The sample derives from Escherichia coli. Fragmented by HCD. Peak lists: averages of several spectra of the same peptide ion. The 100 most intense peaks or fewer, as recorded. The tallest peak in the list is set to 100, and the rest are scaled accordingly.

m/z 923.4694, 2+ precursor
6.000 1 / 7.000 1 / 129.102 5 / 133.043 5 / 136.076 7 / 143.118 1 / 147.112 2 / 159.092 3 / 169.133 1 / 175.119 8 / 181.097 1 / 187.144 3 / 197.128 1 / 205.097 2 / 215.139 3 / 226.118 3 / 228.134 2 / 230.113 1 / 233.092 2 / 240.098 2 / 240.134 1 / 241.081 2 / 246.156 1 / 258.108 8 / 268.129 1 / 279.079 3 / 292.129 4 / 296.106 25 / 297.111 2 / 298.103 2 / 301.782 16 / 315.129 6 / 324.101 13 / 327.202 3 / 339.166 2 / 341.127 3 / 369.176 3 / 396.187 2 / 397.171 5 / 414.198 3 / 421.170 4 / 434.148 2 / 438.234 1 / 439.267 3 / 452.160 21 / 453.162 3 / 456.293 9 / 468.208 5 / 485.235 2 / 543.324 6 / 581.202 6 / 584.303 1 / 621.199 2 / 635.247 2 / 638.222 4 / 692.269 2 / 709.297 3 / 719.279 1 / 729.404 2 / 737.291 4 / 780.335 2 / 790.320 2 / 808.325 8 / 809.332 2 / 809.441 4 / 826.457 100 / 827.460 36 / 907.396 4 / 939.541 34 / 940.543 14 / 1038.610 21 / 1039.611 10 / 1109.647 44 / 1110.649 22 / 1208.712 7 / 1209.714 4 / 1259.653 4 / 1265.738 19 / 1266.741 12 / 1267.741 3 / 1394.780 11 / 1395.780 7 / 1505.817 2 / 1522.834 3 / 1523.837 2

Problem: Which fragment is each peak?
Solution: y1 175.119, y2 246.156, y4 456.293, y5 543.324, y6 729.404, y7 826.457, y8 939.541, y9 1038.610, y10 1109.647, y11 1208.712, y12 1265.738, y13 1394.780, y14 1522.834, b2 324.101, b3 452.160, b4 581.202, b5 638.222, b6 737.291, b7 808.325, b8 907.396, y4-17 439.267, y14-17 1505.817, b3-18 434.148, b5-17 621.199, b6-18 719.279, b7-18 790.320, a1 133.043, a2 296.106, a6 709.297, a7 780.335, int GVA 228.134, int QE-28 230.113, int QE-18 240.098, int QE 258.108, int YQ 292.129, int QEG 315.129, int GVAV 327.202, int QEGV 414.198, int YQE 421.170, imm Y 136.076, imm W 159.092, a2 13C 297.111, b3 13C 453.162, b7 13C 809.332, y7 13C 827.460, y8 13C 940.543, y9 13C 1039.611, y10 13C 1110.649, y11 13C 1209.714, y12 13C 1266.741, y12 13C2 1267.741, y13 13C 1395.780, y14 13C 1523.837

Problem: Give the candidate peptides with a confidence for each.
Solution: C[+57.0215]YQEGVAVIPWSPLAR
Probability correct: 99%
Also possible: none in contention